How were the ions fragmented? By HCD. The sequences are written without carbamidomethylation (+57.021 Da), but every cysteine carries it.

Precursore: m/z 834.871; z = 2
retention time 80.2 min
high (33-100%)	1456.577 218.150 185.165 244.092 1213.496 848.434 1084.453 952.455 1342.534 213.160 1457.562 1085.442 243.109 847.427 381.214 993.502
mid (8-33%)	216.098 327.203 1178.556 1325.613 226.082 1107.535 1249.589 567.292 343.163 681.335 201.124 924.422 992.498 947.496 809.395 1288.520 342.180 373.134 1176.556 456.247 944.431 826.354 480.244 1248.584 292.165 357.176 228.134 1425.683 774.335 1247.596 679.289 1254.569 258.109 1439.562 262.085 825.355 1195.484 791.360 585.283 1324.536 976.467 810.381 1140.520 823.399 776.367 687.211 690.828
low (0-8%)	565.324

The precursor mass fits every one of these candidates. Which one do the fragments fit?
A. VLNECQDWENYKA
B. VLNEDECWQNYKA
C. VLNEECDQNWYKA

The answer is C.

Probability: 0.99
Fragment assignments: {"a2": 185.165, "y2-NH3": 201.124, "b2": 213.160, "internal NE-CO": 216.098, "y2": 218.150, "internal NE-H2O": 226.082, "internal LN": 228.134, "internal QN": 243.109, "internal NE": 244.092, "internal YK": 292.165, "b3": 327.203, "internal LNE": 357.176, "internal NEE": 373.134, "y3": 381.214, "b4": 456.247, "y4": 567.292, "b5": 585.283, "y5": 681.335, "y6": 809.395, "precursor-NH3++": 826.354, "y7": 924.422, "y8": 1084.453, "y9-H2O": 1195.484, "y9": 1213.496, "b10": 1288.520, "y10-H2O": 1324.536, "y10": 1342.534, "y11-NH3": 1439.562, "y11": 1456.577}